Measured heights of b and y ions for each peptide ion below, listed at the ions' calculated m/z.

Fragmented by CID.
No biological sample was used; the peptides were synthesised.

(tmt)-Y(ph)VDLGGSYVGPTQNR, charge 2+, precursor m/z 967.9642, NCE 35
417.220:2 (y3)
473.200:15 (b1)
518.268:22 (y4)
572.268:10 (b2)
615.321:16 (y5)
672.342:63 (y6)
687.295:100 (b3)
771.411:16 (y7)
800.379:20 (b4)
857.401:12 (b5)
914.422:33 (b6)
934.474:15 (y8)
1001.454:2 (b7)
1021.506:7 (y9)
1078.528:13 (y10)
1135.549:29 (y11)
1164.518:5 (b8)
1248.633:92 (y12)
1263.586:47 (b9)
1320.607:12 (b10)
1363.660:13 (y13)
1417.660:11 (b11)
1462.729:11 (y14)
1518.708:2 (b12)
1646.766:1 (b13)
1760.809:6 (b14)

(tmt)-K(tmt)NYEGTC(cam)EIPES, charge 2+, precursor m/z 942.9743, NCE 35
332.145:5 (y3)
576.327:2 (b6++)
587.428:1 (b1)
656.342:7 (b7++)
720.863:87 (b8++)
777.405:100 (b9++)
825.932:3 (b10++)
864.534:1 (b3)
890.453:10 (b11++)
993.577:4 (b4)
1151.646:2 (b6)
1440.719:4 (b8)
1553.803:19 (b9)

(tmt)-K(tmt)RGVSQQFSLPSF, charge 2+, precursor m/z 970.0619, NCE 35
350.171:6 (y3)
463.255:1 (y4)
557.858:4 (b6++)
587.428:4 (b1)
621.888:14 (b7++)
695.422:21 (b8++)
738.938:58 (b9++)
743.529:3 (b2)
795.480:100 (b10++)
800.551:1 (b3)
844.006:11 (b11++)
887.522:14 (b12++)
899.619:4 (b4)
953.473:2 (y8)
986.651:1 (b5)
1114.710:4 (b6)
1242.768:3 (b7)
1352.696:3 (y12)
1389.837:4 (b8)
1476.869:3 (b9)
1589.953:18 (b10)

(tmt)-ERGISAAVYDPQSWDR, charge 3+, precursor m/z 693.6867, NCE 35
394.688:2 (y6++)
422.248:2 (b6++)
457.766:8 (b7++)
507.301:11 (b8++)
563.257:2 (y4)
588.832:6 (b9++)
646.346:100 (b10++)
758.901:2 (b12++)
788.369:45 (y6)
802.418:1 (b13++)
843.489:1 (b6)
903.396:3 (y7)
914.526:3 (b7)
952.971:7 (b15++)
1013.594:3 (b8)
1066.459:3 (y8)
1291.684:2 (b10)

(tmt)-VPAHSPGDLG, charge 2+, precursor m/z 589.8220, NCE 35
329.239:12 (b1)
361.172:9 (y4)
409.740:3 (b6++)
438.250:4 (b7++)
458.225:68 (y5)
495.764:100 (b8++)
497.328:7 (b3)
545.257:24 (y6)
552.306:76 (b9++)
634.387:31 (b4)
682.315:3 (y7)
721.419:80 (b5)
850.405:11 (y9)

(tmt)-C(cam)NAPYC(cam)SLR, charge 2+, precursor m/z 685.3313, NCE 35
288.203:10 (y2)
375.235:10 (y3)
390.201:30 (b1)
398.195:36 (y6++)
490.735:3 (y8++)
504.244:52 (b2)
535.266:10 (y4)
575.281:100 (b3)
672.334:7 (b4)
698.329:39 (y5)
795.382:85 (y6)
835.397:48 (b5)
866.419:30 (y7)
980.462:61 (y8)
995.428:28 (b6)
1082.460:28 (b7)
1195.544:54 (b8)

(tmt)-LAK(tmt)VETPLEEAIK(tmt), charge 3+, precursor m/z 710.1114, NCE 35
343.254:11 (b1)
376.276:46 (y1)
386.278:22 (b3++)
414.291:6 (b2)
435.812:22 (b4++)
489.360:41 (y2)
500.334:98 (b5++)
514.813:11 (y7++)
550.858:69 (b6++)
560.397:48 (y3)
565.337:1 (y8++)
599.384:8 (b7++)
655.926:61 (b8++)
689.440:59 (y4)
720.447:55 (b9++)
771.549:11 (b3)
784.969:99 (b10++)
818.482:39 (y5)
820.487:100 (b11++)
858.021:10 (y11++)
870.618:5 (b4)
877.029:34 (b12++)
893.540:44 (y12++)
931.566:12 (y6)
999.660:16 (b5)
1028.619:58 (y7)
1100.708:24 (b6)
1129.667:26 (y8)
1258.709:5 (y9)
1357.778:4 (y10)
1439.887:1 (b9)

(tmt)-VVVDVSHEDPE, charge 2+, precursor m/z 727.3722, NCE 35
245.113:5 (y2)
329.239:1 (b1)
360.140:3 (y3)
428.307:1 (b2)
483.285:4 (b7++)
527.375:2 (b3)
547.806:16 (b8++)
605.319:100 (b9++)
626.242:3 (y5)
642.402:14 (b4)
653.846:34 (b10++)
713.274:3 (y6)
741.471:5 (b5)
812.342:4 (y7)
828.503:7 (b6)
965.562:3 (b7)
1094.604:7 (b8)
1209.631:11 (b9)

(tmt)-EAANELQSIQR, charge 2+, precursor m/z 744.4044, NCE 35
303.178:6 (y2)
359.213:67 (b1)
372.722:9 (y6++)
416.262:8 (y3)
430.250:54 (b2)
501.287:43 (b3)
503.294:26 (y4)
615.330:75 (b4)
631.352:23 (y5)
857.457:71 (b6)
873.479:24 (y7)
985.515:61 (b7)
987.522:48 (y8)
1058.559:53 (y9)
1072.547:29 (b8)
1129.596:100 (y10)
1185.631:14 (b9)
1313.690:34 (b10)

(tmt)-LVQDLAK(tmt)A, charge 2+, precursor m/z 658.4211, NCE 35
316.221:2 (y4++)
343.254:46 (b1)
442.323:30 (b2)
447.313:18 (y2)
518.350:22 (y3)
570.381:19 (b3)
613.897:74 (b7++)
631.434:96 (y4)
685.408:100 (b4)
746.461:24 (y5)
798.492:22 (b5)
869.529:17 (b6)
874.520:41 (y6)
973.588:47 (y7)

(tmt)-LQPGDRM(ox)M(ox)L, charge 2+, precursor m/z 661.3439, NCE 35
343.254:29 (b1)
448.761:18 (b6++)
471.313:88 (b2)
522.279:6 (b7++)
582.274:47 (y4)
595.797:18 (b8++)
740.414:100 (b5)
851.375:53 (y7)
896.515:6 (b6)
979.434:18 (y8)